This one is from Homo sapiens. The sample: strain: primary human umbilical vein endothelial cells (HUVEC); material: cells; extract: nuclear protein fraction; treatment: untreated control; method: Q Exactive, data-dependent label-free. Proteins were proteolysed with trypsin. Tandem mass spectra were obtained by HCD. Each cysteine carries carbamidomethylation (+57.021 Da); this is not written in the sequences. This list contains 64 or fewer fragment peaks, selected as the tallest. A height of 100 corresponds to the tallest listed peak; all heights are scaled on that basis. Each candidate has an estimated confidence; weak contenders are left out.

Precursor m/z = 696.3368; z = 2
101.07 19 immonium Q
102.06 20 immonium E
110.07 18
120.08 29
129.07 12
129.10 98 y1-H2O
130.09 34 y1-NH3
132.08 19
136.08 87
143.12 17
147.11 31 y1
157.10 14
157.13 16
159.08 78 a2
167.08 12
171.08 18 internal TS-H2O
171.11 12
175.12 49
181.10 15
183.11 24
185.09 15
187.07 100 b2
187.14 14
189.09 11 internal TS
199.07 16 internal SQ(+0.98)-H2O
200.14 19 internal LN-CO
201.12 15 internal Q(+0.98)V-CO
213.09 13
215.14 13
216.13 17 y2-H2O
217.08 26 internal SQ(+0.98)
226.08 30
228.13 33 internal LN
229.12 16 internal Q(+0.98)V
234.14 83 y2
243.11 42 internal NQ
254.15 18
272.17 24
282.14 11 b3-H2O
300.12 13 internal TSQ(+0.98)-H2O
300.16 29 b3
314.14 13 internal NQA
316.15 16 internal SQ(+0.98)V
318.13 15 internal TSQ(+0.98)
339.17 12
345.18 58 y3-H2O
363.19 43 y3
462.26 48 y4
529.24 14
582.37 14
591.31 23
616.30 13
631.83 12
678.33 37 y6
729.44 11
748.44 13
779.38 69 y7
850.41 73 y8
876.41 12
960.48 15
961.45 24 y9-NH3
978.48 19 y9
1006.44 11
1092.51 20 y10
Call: DALNQATSQ(+0.98)VESK
Reliability: 0.99
Modifications: deamidation on Q9
Mass error: +1.0 ppm
Bond coverage: 10 of 12
Protein: Ribosome-binding protein 1 (RRBP1, Q9P2E9)
Location: 807-819
Organism: Homo sapiens
Measured neutral mass: 1390.659 Da
Order taken from the database: D1-A2, S8-Q9